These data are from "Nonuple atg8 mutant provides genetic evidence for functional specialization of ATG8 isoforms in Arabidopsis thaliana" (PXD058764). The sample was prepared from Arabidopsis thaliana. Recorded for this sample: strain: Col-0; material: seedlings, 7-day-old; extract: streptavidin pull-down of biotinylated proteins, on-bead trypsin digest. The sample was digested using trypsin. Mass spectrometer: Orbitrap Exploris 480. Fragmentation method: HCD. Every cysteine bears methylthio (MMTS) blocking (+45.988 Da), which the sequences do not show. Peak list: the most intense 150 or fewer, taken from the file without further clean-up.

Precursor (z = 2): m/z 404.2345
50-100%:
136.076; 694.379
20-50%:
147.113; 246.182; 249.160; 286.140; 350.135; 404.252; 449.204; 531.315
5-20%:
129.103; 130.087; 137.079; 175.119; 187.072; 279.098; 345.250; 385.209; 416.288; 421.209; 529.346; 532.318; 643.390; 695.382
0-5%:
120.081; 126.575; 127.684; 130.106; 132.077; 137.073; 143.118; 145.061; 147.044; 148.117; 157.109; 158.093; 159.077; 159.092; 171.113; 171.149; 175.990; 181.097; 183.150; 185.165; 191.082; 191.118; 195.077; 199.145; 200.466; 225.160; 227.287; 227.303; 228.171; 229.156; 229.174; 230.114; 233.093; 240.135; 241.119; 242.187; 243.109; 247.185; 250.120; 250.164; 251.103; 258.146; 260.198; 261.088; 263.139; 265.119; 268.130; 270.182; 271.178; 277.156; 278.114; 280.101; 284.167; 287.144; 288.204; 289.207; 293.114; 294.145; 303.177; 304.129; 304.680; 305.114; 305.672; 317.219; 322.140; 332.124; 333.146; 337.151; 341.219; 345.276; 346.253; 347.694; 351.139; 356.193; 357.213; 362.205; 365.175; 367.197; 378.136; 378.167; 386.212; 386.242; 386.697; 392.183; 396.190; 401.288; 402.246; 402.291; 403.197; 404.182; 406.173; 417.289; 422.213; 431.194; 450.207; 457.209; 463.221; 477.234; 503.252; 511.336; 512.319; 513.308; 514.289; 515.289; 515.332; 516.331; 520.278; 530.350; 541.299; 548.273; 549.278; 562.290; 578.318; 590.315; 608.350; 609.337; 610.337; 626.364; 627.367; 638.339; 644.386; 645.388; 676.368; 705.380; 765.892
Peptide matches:
* IYDAVVK [0.99]
PTMs: none; Elemental formula: C38H62N8O11; Mass error: +0.8 ppm; Intensity explained: 76%; Backbone bonds with an ion: 6 of 6; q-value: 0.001; Species: Arabidopsis thaliana
Identified fragments:
y1 147.113
y2 246.182
y3 345.250
y4 416.288
y5 531.315
y6 694.379
y6²⁺ 347.694
b2 277.156
b3 392.183
b4 463.221
b5 562.290
y1-H2O 129.103
y1-NH3 130.087
y2-H2O 228.171
y2-NH3 229.156
y5-H2O 513.308
y5-NH3 514.289
y6-H2O 676.368
a2 249.160
internal AV-CO 143.118
internal DA-CO 159.077
internal AV 171.113
internal VV-CO 171.149
internal DA 187.072
internal VV 199.145
internal YD-CO 251.103
internal AVV 270.182
internal YD 279.098
internal DAV 286.140
internal YDA 350.135
internal DAVV 385.209
internal YDAV 449.204
Y immonium 136.076
y1-H2O M+1 130.106
Y immonium M+1 137.079
y1 M+1 148.117
y2-H2O M+1 229.174
y2 M+1 247.185
a2 M+1 250.164
internal YD M+1 280.101
internal DAV M+1 287.144
y3 M+1 346.253
internal YDA M+1 351.139
internal DAVV M+1 386.212
y4 M+1 417.289
internal YDAV M+1 450.207
y5-NH3 M+1 515.289
y5 M+1 532.318
y6 M+1 695.382